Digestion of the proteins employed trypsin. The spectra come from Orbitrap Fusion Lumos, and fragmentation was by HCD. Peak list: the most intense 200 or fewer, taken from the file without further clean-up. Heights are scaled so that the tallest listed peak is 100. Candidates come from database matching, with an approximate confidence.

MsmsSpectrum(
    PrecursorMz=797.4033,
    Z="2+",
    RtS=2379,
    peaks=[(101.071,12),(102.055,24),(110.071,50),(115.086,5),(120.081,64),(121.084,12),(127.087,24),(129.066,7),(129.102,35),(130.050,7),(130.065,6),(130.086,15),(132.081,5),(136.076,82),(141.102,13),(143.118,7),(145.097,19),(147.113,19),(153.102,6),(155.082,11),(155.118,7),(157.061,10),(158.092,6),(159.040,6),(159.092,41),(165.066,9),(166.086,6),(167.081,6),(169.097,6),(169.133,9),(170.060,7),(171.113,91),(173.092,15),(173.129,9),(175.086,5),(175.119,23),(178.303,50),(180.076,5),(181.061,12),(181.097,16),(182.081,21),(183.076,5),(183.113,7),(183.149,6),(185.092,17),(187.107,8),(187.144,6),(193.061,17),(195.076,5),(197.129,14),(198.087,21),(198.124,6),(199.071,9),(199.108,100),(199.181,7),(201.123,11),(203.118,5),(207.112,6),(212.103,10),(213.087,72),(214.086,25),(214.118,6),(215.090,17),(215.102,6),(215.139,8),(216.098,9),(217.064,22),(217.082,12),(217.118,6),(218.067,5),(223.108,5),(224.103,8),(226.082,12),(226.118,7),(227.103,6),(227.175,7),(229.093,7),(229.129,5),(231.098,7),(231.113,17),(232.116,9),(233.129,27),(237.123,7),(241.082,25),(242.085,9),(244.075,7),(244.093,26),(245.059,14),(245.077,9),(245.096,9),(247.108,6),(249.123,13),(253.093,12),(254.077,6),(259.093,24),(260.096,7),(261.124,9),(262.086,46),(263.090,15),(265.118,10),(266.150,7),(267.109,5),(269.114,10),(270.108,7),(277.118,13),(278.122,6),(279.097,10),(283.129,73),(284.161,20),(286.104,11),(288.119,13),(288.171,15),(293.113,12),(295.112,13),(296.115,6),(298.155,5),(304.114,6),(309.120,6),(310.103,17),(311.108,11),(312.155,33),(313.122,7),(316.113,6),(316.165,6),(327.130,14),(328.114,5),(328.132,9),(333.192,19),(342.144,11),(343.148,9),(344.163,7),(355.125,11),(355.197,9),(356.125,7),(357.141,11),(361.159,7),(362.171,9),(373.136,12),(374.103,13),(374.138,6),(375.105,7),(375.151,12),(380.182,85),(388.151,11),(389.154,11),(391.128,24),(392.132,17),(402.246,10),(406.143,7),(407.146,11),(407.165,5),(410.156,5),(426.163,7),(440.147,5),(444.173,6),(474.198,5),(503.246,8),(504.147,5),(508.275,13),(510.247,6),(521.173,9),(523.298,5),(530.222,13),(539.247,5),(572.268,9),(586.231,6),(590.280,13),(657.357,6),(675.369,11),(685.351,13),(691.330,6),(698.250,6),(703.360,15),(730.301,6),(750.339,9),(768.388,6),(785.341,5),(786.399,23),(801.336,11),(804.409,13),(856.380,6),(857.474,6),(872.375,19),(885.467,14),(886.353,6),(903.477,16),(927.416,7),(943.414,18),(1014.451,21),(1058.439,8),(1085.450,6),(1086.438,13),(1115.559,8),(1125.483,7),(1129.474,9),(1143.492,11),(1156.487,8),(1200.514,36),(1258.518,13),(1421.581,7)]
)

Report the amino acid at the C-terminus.
Y = tyrosine.

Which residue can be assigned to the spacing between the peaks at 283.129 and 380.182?
For a gap of 97.053, the match is proline (P), with residue mass 97.053.

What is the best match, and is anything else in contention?
KSSEASITVPDVPTY (prob. 0.99)

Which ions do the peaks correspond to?
199.11: b2-17
380.18: y3
136.08: Imm-Y
283.13: y2
312.16: int. VPD
102.06: Imm-E
786.40: b8-18
182.08: y1
903.48: b9
703.36: b7
885.47: b9-18
685.35: b7-18
804.41: b8
288.12: int. SEA
590.28: b6
375.15: int. SSEA
286.10: int. SSE-18
675.37: a7
265.12: y2-18
572.27: b6-18
362.17: y3-18
503.25: b5
1115.56: b11
270.11: int. SEA-18
304.11: int. SSE
691.33: y6
198.12: b2-18

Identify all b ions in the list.
b5, b6, b7, b8, b9 and b11.

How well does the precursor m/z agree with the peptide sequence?
The calculated m/z equals 797.4040; accordingly, the error equals -0.8 ppm.